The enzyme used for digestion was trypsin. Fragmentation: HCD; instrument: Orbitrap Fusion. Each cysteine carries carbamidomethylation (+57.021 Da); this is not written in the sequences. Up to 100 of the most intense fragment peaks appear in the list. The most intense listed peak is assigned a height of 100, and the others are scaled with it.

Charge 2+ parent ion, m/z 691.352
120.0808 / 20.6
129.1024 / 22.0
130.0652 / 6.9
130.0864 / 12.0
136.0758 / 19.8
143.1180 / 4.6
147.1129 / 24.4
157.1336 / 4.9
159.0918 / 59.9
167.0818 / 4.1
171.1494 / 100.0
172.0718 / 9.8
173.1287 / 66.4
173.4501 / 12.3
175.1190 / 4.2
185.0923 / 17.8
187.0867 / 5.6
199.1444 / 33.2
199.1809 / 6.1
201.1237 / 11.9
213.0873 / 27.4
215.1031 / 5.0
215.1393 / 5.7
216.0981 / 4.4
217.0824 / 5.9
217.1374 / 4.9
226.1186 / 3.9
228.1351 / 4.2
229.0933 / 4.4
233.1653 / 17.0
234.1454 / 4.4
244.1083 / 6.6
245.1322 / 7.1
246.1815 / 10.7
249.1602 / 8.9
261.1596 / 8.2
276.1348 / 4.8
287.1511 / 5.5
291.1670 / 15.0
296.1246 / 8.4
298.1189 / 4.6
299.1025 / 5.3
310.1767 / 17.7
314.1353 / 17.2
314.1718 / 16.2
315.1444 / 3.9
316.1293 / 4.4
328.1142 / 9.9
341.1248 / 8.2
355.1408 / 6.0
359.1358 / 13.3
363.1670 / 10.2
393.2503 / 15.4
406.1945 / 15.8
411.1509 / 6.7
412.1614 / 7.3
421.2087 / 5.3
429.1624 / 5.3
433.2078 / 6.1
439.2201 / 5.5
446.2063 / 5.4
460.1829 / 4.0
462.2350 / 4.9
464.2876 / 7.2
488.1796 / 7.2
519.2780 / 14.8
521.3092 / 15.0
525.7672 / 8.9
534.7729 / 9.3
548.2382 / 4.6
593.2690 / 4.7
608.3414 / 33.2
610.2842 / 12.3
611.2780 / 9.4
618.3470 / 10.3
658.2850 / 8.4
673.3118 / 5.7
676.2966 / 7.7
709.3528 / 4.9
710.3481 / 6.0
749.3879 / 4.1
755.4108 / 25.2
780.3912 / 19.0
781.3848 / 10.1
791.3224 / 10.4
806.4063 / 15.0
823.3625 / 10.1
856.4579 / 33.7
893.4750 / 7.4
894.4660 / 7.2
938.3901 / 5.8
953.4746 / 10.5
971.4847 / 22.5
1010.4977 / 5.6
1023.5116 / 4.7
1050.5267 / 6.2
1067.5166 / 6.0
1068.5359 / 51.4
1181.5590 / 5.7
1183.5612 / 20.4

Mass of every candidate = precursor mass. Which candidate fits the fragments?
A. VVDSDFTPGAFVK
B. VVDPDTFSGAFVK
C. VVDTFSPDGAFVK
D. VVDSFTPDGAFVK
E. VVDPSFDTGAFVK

Option B. The counts of b and y ions that match are 10 for A, 14 for B, 10 for C, 10 for D and 11 for E.

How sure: confident
Annotated peaks: 171.1494 (a2+), 1068.5359 (y10+), 856.4579 (y8+), 608.3414 (y6+), 199.1444 (b2+), 755.4108 (y7+), 147.1129 (y1+), 971.4847 (y9+), 129.1024 (y1-H2O+), 120.0808 (F immonium), 1183.5612 (y11+), 314.1353 (PDT internal), 314.1718 (b3+), 393.2503 (y3+), 521.3092 (y5+), 130.0864 (y1-NH3+), 246.1815 (y2+), 953.4746 (y9-H2O+), 363.1670 (FSGA internal), 328.1142 (DPD internal), 534.7729 (y10++), 525.7672 (y10-H2O++), 296.1246 (PDT-H2O internal), 464.2876 (y4+), 1050.5267 (y10-H2O+), 429.1624 (DPDT internal), 276.1348 (GAF internal), 548.2382 (PDTFS internal), 216.0981 (SGA internal)
Apparently also in the isolation window: SINGGFGMVLDGSK, charge 2, m/z 691.34; its peaks: 201.1237 (b2+), 234.1454 (y2+), 291.1670 (y3+), 406.1945 (y4+), 519.2780 (y5+), 618.3470 (y6+), 749.3879 (y7+), 806.4063 (y8+), 1010.4977 (y10+), 1067.5166 (y11+), 1181.5590 (y12+)